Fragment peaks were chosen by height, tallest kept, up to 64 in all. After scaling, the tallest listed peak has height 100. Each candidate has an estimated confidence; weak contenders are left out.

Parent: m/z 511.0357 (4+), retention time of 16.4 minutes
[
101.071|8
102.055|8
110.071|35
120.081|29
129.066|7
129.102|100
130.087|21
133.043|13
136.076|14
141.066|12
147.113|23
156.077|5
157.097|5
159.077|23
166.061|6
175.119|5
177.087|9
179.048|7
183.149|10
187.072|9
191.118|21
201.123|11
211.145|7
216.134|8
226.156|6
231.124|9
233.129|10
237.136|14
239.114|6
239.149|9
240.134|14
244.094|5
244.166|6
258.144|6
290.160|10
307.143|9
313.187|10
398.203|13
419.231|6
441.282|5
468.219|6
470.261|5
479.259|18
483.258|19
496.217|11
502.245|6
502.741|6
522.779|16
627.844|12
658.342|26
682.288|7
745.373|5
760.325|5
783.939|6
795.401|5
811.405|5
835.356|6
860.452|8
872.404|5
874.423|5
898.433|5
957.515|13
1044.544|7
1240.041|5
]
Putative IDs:
* AFQKPSKPLSPAETRGGAAK [90%]
Mods: none | Formula: C90H149N27O27 | Bonds covered: 6 of 19 | Neutral mass: 2040.114 Da | Residues the ladder does not order: A1-K4, P5-K7, P8-L9, A12-A19
Matched peaks:
imm(Q)	101.071
imm(E)	102.055
imm(F)	120.081
y1-H2O	129.102
y1-NH3	130.087
y1	147.113
a2	191.118
y2-NH3	201.123
int. KPS	313.187
int. KPSK	441.282
y10-H2O^2	470.261
y10^2	479.259
y11^2	522.779
y13^2	627.844
y16^2	783.939
y9	860.452
y10	957.515
y11	1044.544

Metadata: The sample: run type: standard. Fragmentation type: HCD. The peptides are synthetic standards.